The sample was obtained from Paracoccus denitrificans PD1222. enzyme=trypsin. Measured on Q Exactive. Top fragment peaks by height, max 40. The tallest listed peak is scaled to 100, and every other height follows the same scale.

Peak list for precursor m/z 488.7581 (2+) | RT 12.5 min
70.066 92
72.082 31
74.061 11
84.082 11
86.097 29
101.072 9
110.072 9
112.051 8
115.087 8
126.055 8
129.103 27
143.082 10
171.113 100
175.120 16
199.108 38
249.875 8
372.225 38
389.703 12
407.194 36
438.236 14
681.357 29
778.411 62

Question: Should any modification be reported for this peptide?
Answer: The answer is no.

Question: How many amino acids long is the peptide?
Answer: 9 amino acid residues.

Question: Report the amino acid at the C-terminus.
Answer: Residue: lysine (K).

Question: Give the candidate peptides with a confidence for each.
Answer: TPPPPDPQK, confident

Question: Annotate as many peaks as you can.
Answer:
70.066,immonium P
74.061,a1
84.082,immonium K-NH3
101.072,immonium Q
129.103,y1-H2O
171.113,a2
199.108,b2
372.225,y3
407.194,int(PPPD)
438.236,y8 2+
681.357,y6
778.411,y7

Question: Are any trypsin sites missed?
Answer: No.

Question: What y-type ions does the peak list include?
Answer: y3, y6, y7 and y8.